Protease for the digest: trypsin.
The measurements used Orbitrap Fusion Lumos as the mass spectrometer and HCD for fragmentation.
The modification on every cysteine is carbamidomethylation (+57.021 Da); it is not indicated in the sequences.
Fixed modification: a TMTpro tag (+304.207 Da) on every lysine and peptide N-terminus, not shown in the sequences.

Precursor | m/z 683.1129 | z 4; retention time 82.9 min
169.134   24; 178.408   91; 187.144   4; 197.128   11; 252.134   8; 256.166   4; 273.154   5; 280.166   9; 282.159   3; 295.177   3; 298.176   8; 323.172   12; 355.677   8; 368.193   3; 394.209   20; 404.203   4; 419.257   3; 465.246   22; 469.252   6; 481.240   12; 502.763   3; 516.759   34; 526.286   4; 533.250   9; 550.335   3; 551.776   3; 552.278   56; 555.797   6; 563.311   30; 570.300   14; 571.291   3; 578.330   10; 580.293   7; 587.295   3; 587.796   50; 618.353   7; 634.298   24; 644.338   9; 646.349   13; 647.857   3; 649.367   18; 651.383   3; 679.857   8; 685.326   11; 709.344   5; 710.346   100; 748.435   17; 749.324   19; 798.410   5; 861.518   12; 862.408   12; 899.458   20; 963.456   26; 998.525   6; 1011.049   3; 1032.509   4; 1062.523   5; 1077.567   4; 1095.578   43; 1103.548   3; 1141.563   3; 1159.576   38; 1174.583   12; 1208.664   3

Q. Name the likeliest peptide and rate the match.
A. NSGM(+15.99)PPGAAAIAVLPVTLDTPM(+15.99)NR 99%

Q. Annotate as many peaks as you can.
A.
mz,ion
252.134,PPG internal
256.166,AAI internal
280.166,PVT-H2O internal
298.176,PVT internal
323.172,PPGA internal
368.193,PGAAA internal
394.209,PPGAA internal
419.257,b1
465.246,PPGAAA internal
469.252,y4-CH4SO
526.286,PVTLD internal
533.250,y4
563.311,b3
570.300,y5-CH4SO
571.291,y10-H2O²⁺
580.293,y10²⁺
634.298,y5
646.349,b4-CH4SO
685.326,y6-CH4SO
710.346,b4
749.324,y6
798.410,y7-CH4SO
862.408,y7
899.458,y8-CH4SO
963.456,y8
998.525,y9-CH4SO
1032.509,b8
1062.523,y9
1095.578,y10-CH4SO
1103.548,b9
1141.563,y10-H2O
1159.576,y10
1174.583,b10
1208.664,y11-CH4SO

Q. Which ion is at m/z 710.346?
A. Peak m/z 710.346 -> b4: the first 4 residues (NSGM), charge 1+.

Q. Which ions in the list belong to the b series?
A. b1, b3, b4, b8, b9 and b10.